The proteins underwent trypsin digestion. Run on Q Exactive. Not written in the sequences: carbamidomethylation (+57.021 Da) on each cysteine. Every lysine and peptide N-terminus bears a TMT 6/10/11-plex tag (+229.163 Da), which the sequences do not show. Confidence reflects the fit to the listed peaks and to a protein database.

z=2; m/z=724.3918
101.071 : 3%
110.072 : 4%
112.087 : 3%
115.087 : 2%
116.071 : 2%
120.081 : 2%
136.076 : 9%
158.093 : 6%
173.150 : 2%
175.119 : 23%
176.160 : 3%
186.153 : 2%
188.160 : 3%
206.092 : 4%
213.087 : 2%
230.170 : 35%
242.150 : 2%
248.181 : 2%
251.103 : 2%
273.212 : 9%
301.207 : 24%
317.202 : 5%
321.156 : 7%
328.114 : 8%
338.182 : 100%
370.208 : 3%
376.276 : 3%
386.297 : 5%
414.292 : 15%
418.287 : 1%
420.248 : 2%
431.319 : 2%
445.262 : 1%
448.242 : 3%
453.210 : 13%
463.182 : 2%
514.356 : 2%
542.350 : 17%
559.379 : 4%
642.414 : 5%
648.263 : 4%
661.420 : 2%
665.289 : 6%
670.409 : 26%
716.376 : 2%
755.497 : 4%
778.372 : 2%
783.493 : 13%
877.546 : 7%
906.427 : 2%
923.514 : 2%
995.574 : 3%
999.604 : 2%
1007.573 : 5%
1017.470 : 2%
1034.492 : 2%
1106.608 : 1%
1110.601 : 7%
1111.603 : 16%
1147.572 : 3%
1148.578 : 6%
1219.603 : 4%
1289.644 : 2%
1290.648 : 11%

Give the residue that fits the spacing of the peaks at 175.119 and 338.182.
That is a gap of 163.063, so it matches tyrosine (Y) (residue mass 163.063).

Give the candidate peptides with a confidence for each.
{"AIQQLPDDYR": "almost certain"}

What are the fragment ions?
{"y1": 175.119, "y2": 338.182, "y3": 453.210, "y5": 665.289, "y6": 778.372, "y7": 906.427, "y8": 1034.492, "y9": 1147.572, "b1": 301.207, "b2": 414.292, "b3": 542.350, "b4": 670.409, "b5": 783.493, "b7": 995.574, "b8": 1110.601, "y1-NH3": 158.093, "y2-NH3": 321.156, "y5-NH3": 648.263, "y8-NH3": 1017.470, "a1": 273.212, "a2": 386.297, "a3": 514.356, "a4": 642.414, "a5": 755.497, "int(PD)": 213.087, "int(IQ)": 242.150, "int(PDD)": 328.114, "int(IQQ)": 370.208, "Imm-Q": 101.071, "Imm-R-NH3": 112.087, "Imm-Y": 136.076, "intact tag": 230.170}

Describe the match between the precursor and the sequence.
A theoretical m/z of 724.3908 puts the error at +1.4 ppm.

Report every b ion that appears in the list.
b1, b2, b3, b4, b5, b7 and b8.